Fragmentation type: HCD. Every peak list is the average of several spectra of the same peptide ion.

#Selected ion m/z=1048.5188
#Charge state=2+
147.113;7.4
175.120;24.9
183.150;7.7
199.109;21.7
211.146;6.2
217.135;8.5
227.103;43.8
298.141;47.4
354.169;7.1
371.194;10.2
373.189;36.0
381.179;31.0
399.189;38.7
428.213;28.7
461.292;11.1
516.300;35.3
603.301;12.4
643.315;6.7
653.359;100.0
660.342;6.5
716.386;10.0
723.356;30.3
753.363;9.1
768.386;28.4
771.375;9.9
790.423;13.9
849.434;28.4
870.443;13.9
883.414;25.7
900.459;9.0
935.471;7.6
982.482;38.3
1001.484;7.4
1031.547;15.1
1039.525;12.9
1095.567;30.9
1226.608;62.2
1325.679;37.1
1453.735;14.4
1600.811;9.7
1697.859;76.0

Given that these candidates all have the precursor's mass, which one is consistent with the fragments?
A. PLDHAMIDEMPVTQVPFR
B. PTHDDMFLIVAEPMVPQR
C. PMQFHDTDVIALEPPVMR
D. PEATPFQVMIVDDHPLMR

Answer: D
Matched b and y ions per candidate: 3 for A, 2 for B, 2 for C and 21 for D.

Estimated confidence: 99%
Fragment matches: 175.120 = y1; 516.300 = y4; 653.359 = y5; 768.386 = y6; 883.414 = y7; 982.482 = y8; 1095.567 = y9; 1226.608 = y10; 1325.679 = y11; 1453.735 = y12; 1600.811 = y13; 1697.859 = y14; 849.434 = y14²⁺; 935.471 = y16²⁺; 227.103 = b2; 298.141 = b3; 399.189 = b4; 643.315 = b6; 771.375 = b7; 870.443 = b8; 1001.484 = b9; 381.179 = b4-H2O; 753.363 = b7-H2O; 199.109 = a2; 371.194 = a4; 1039.525 = precursor-H2O²⁺; 183.150 = int PL-CO; 211.146 = int PL; 373.189 = int PFQ; 603.301 = int PFQVM; 716.386 = int PFQVMI